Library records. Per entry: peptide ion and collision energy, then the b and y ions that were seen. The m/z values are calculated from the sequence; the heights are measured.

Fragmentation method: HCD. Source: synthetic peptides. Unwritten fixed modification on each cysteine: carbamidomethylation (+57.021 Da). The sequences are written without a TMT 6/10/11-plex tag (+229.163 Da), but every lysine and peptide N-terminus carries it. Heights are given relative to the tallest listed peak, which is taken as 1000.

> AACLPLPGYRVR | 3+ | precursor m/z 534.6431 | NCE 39
532.275 , 1000 [b3]
645.359 , 970 [b4]
747.426 , 540 [y6]
374.217 , 450 [y6++]
175.119 , 200 [y1]
372.244 , 170 [b2]
957.563 , 120 [y8]
479.285 , 110 [y8++]
651.361 , 100 [y11++]
301.207 , 70 [b1]
650.373 , 70 [y5]
664.871 , 70 [b10++]
855.496 , 70 [b6]
860.510 , 50 [y7]
714.405 , 40 [b11++]
274.187 , 30 [y2]
535.827 , 30 [y9++]
593.352 , 30 [y4]
742.412 , 30 [b5]
430.288 , 20 [y3]
615.842 , 20 [y10++]
297.180 , 10 [y4++]
430.759 , 10 [y7++]

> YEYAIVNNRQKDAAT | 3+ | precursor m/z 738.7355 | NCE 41
756.377 , 1000 [b4]
522.276 , 800 [b2]
393.234 , 550 [b1]
685.339 , 550 [b3]
869.461 , 440 [b5]
968.529 , 180 [b6]
862.483 , 130 [y6]
734.425 , 80 [y5]
120.066 , 70 [y1]
1082.572 , 50 [b7]
676.862 , 40 [b9++]
846.965 , 40 [y13++]
911.486 , 40 [y14++]
191.103 , 30 [y2]
673.373 , 30 [y10++]
765.433 , 30 [y12++]
1196.615 , 30 [b8]
1246.670 , 30 [y9]
1345.739 , 30 [y10]
509.796 , 20 [y7++]
729.915 , 20 [y11++]
1012.552 , 20 [b13++]
566.817 , 10 [y8++]
623.839 , 10 [y9++]
919.520 , 10 [b11++]
977.033 , 10 [b12++]
1132.627 , 10 [y8]

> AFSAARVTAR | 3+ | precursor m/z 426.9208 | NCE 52
301.207 , 1000 [b1]
175.119 , 940 [y1]
448.276 , 470 [b2]
535.308 , 350 [b3]
347.204 , 200 [y3]
446.272 , 180 [y4]
517.303 , 170 [b8++]
246.156 , 150 [y2]
606.345 , 130 [b4]
417.245 , 70 [b6++]
677.382 , 30 [b5]
416.243 , 20 [y8++]
301.690 , 10 [y5++]
337.209 , 10 [y6++]
372.727 , 10 [y7++]
489.778 , 10 [y9++]

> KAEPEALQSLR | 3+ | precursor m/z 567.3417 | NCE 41
394.258 , 1000 [b3++]
175.119 , 960 [y1]
542.824 , 960 [b6++]
507.305 , 900 [b5++]
913.510 , 520 [y8]
294.218 , 360 [b1++]
329.736 , 320 [b2++]
599.366 , 320 [b7++]
687.415 , 310 [y6]
442.784 , 140 [b4++]
375.235 , 130 [y3]
663.395 , 120 [b8++]
288.203 , 110 [y2]
503.294 , 110 [y4]
587.428 , 110 [b1]
616.378 , 110 [y5]
1113.590 , 110 [y10]
787.508 , 100 [b3]
816.457 , 90 [y7]
763.453 , 60 [b10++]
1042.553 , 60 [y9]
658.465 , 50 [b2]
1084.640 , 50 [b6]
1013.603 , 40 [b5]
706.911 , 30 [b9++]
1197.724 , 30 [b7]
457.259 , 20 [y8++]

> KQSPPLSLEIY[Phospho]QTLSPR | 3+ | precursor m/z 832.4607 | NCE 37
401.763 , 1000 [b3++]
598.874 , 750 [b7++]
555.358 , 580 [b6++]
719.937 , 480 [b9++]
359.204 , 420 [y3]
272.172 , 400 [y2]
802.519 , 360 [b3]
358.247 , 270 [b2++]
944.424 , 270 [y7]
655.416 , 220 [b8++]
175.119 , 210 [y1]
1057.508 , 210 [y8]
587.428 , 200 [b1]
715.487 , 190 [b2]
450.289 , 170 [b4++]
573.336 , 160 [y5]
701.394 , 150 [y6]
472.288 , 140 [y4]
776.479 , 120 [b10++]
1386.667 , 120 [y11]
498.816 , 110 [b5++]
847.432 , 100 [y14++]
897.994 , 80 [b11++]
1299.634 , 80 [y10]
1596.803 , 80 [y13]
294.218 , 70 [b1++]
1186.550 , 70 [y9]
1499.750 , 50 [y12]
1109.708 , 40 [b6]
1693.856 , 40 [y14]

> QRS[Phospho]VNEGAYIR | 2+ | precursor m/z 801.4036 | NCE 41
175.119 , 1000 [y1]
579.325 , 530 [y5]
358.229 , 310 [b1]
921.479 , 180 [y8]
514.330 , 150 [b2]
288.203 , 130 [y2]
522.303 , 100 [y4]
822.410 , 90 [y7]
708.367 , 80 [y6]
576.274 , 70 [b8++]
451.266 , 60 [y3]
540.755 , 40 [b7++]

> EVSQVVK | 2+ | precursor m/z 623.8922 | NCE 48
359.213 , 1000 [b1]
376.276 , 530 [y1]
673.372 , 510 [b4]
475.344 , 330 [y2]
545.313 , 330 [b3]
458.281 , 320 [b2]
772.440 , 190 [b5]
574.413 , 150 [y3]
789.503 , 90 [y5]
871.509 , 40 [b6]

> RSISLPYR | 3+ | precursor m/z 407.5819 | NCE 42
175.119 , 1000 [y1]
435.235 , 850 [y3]
337.213 , 650 [b4++]
393.755 , 340 [b5++]
193.639 , 320 [b1++]
338.182 , 270 [y2]
635.351 , 220 [y5]
237.155 , 200 [b2++]
673.419 , 150 [b4]
218.121 , 120 [y3++]
548.319 , 120 [y4]
473.303 , 80 [b2]
835.467 , 70 [y7]
293.697 , 60 [b3++]
386.271 , 50 [b1]
442.282 , 50 [b6++]
748.435 , 40 [y6]
786.503 , 40 [b5]
586.387 , 30 [b3]

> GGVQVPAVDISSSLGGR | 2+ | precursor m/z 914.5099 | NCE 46
571.340 , 1000 [b4]
443.282 , 690 [b3]
344.213 , 520 [b2]
776.426 , 370 [y8]
670.409 , 340 [b5]
175.119 , 280 [y1]
287.192 , 170 [b1]
289.162 , 100 [y3]
402.246 , 80 [y4]
1158.611 , 80 [y12]
489.278 , 60 [y5]
663.342 , 60 [y7]
576.310 , 50 [y6]
838.498 , 50 [b7]
232.140 , 40 [y2]
1052.594 , 40 [b9]
891.453 , 30 [y9]
767.461 , 20 [b6]
1061.559 , 20 [y11]
1257.680 , 20 [y13]

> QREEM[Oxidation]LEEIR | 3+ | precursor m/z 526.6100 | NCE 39
288.203 , 1000 [y2]
175.119 , 830 [y1]
386.711 , 270 [b4++]
546.288 , 240 [y4]
659.372 , 210 [y5]
257.669 , 180 [b2++]
417.246 , 180 [y3]
358.229 , 170 [b1]
322.190 , 110 [b3++]
460.229 , 50 [b5++]
772.415 , 50 [b4]
581.292 , 30 [b7++]
645.813 , 30 [b8++]

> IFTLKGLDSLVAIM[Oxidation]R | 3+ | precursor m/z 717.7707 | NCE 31
718.428 , 1000 [y6]
673.926 , 190 [b8++]
859.037 , 80 [b12++]
823.518 , 60 [b11++]
343.254 , 50 [b1]
773.984 , 50 [b10++]
805.460 , 50 [y7]
175.119 , 40 [y1]
531.360 , 40 [b5++]
905.029 , 40 [y14++]
616.413 , 30 [b7++]
915.579 , 30 [b13++]
559.871 , 20 [b6++]
490.323 , 10 [b2]
724.429 , 10 [y11++]
831.495 , 10 [y13++]
989.097 , 10 [b14++]
1090.593 , 10 [y10]